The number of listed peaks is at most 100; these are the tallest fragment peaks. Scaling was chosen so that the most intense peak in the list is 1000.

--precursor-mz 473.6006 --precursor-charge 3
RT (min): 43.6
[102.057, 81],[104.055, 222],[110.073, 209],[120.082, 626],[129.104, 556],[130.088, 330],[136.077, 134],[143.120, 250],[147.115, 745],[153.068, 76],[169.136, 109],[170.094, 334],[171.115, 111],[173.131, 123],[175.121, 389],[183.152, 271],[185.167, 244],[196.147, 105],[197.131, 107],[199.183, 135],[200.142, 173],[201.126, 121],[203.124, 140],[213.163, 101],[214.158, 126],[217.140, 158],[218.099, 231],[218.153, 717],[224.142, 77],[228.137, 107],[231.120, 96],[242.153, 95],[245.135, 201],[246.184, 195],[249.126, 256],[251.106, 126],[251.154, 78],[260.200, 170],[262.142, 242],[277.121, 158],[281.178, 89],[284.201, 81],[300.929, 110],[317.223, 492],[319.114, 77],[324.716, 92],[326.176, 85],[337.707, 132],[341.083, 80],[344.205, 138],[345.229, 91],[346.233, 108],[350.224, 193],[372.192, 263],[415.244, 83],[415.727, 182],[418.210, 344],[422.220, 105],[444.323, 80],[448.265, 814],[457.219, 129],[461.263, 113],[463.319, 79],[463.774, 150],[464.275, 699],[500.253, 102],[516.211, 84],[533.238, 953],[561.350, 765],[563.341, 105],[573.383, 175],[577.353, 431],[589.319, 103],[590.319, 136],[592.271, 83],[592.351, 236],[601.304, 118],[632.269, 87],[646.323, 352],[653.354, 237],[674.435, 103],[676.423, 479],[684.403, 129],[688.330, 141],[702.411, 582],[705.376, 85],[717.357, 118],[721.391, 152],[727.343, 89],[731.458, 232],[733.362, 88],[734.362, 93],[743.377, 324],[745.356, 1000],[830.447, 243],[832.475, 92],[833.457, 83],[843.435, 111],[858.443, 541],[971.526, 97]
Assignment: IDRDTSGLLMVAK - 99%
Mods: none
Chemical formula: C60H107N17O20S
Precursor error: +14.1 ppm
Bond coverage: 10 of 12
Measured neutral mass: 1417.780 Da
Residues the ladder does not order: D2-D4
Peak identities:
* 104.055 = Imm-M
* 129.104 = y1-H2O
* 130.088 = y1-NH3
* 147.115 = y1
* 200.142 = y2-H2O
* 201.126 = a2
* 218.153 = y2
* 281.178 = y5++
* 284.201 = int GLL
* 317.223 = y3
* 344.205 = int LMV
* 415.244 = int GLLM
* 448.265 = y4
* 500.253 = b4
* 561.350 = y5
* 601.304 = b5
* 653.354 = y12++
* 674.435 = y6
* 688.330 = b6
* 717.357 = a7
* 727.343 = b7-H2O
* 731.458 = y7
* 745.356 = b7
* 830.447 = a8
* 858.443 = b8
* 971.526 = b9

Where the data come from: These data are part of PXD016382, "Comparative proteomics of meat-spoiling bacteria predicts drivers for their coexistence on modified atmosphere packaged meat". Sample conditions: material: bacterial cells; medium: meat simulation medium; time: exponential growth phase. For digestion, trypsin was used. MS instrument: Q Exactive HF-X | fragmentation: HCD.